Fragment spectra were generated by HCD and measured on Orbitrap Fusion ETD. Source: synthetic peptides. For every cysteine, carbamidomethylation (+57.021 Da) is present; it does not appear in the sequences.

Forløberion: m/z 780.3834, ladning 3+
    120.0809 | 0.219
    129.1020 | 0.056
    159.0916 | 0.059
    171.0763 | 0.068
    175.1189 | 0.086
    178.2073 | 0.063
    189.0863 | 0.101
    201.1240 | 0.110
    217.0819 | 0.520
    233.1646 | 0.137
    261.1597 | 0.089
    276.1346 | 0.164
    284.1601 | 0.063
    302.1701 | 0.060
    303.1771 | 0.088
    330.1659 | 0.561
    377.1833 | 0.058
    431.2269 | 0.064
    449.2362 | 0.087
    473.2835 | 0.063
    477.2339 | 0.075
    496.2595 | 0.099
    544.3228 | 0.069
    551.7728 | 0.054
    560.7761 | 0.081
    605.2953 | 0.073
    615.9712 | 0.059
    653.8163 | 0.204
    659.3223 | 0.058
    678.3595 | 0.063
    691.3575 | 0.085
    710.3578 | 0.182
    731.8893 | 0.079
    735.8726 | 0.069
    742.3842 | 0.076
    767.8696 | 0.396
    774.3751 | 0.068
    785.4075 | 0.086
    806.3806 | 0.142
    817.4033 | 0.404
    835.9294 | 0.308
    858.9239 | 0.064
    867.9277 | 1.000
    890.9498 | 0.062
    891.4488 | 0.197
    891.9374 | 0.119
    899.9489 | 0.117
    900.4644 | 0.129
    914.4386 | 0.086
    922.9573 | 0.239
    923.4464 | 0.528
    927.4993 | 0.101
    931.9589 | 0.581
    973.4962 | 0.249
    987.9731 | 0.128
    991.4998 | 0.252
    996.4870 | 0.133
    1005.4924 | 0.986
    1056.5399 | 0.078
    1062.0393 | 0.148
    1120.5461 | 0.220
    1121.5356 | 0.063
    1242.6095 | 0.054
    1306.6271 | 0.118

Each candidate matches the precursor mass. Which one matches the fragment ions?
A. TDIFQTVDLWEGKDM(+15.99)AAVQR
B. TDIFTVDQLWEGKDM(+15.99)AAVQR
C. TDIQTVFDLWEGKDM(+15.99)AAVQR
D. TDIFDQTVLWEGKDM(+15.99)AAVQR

Choice A (TDIFQTVDLWEGKDM(+15.99)AAVQR). Count of matched b and y ions: 23 for A, 20 for B, 19 for C and 19 for D.

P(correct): 0.99
Fragment ions: y1 175.1189; y2 303.1771; y4 473.2835; y5 544.3228; y6 691.3575; y7 806.3806; y9 991.4998; y9++ 496.2595; y10 1120.5461; y10++ 560.7761; y11 1306.6271; y11++ 653.8163; y12++ 710.3578; y13++ 767.8696; y14++ 817.4033; y15++ 867.9277; y16++ 931.9589; y17++ 1005.4924; y18++ 1062.0393; b2 217.0819; b3 330.1659; b4 477.2339; b5 605.2953; y7-CH4SO 742.3842; y9-CH4SO 927.4993; y9-H2O 973.4962; y10-CH4SO 1056.5399; y10-H2O++ 551.7728; y11-CH4SO 1242.6095; y12-CH4SO++ 678.3595; y13-CH4SO++ 735.8726; y14-CH4SO++ 785.4075; y15-CH4SO++ 835.9294; y15-H2O++ 858.9239; y16-CH4SO++ 899.9489; y16-H2O++ 922.9573; y16-NH3++ 923.4464; y17-H2O++ 996.4870; a2 189.0863; a3 302.1701; a4 449.2362; precursor-H2O+++ 774.3751; int. TV 201.1240; int. IF-CO 233.1646; int. IF 261.1597; int. FQ 276.1346; int. FQT 377.1833; imm(F) 120.0809; imm(W) 159.0916; y16-CH4SO++ isotope 900.4644; y10 isotope 1121.5356